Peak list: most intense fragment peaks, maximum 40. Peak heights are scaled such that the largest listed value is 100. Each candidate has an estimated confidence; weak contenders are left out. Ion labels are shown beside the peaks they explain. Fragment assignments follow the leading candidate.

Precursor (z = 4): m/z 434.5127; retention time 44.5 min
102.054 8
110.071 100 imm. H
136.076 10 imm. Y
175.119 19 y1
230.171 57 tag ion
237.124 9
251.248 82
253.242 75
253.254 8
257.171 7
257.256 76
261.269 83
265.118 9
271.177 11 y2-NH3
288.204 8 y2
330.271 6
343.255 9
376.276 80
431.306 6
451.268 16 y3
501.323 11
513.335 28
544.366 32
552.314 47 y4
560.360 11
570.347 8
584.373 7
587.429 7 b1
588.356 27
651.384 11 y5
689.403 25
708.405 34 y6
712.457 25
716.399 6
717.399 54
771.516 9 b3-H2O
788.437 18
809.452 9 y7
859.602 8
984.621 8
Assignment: (+229.16)-K(+229.16)TTHTGVTYIR
ID confidence: very strong
Molecular formula: C72[13C]8H133N19[15N]2O21
Intensity explained: 32%
Bond coverage: 8 of 10
Observed mass: 1734.022 Da
Likely also present: (+229.16)-LTGSEAHK(+229.16), 3+, precursor 434.26. Ions: y1 376.276, b3 501.323, y2 513.335, y3 584.373, b4 588.356, b5 717.399, b6 788.437

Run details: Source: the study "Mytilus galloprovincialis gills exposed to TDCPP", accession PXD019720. The specimen is from Mytilus galloprovincialis. Mediterranean mussels were exposed for 7 and 28 days to seawater (control), an acetone solvent control, or 10 µg/L of the flame retardant TDCPP, and their gill proteomes were compared. Gill protein pools from the six treatments were labelled with TMT 6-plex, with one pool per treatment in each of three multiplexed experiments. Each experiment was split into eight high-pH reversed-phase fractions. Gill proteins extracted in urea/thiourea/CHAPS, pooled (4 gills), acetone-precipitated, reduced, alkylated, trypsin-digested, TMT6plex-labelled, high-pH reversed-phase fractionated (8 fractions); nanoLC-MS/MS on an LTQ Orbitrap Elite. Recorded for this sample: run type: fraction series; material: gills; mixed conditions: control, solvent control (acetone) and TDCPP 10 µg/L at 7 and 28 days; extract: high pH reversed-phase peptide fraction; fraction: fraction 7. Protein digestion was performed with trypsin. The measurements were made on LTQ Orbitrap Elite.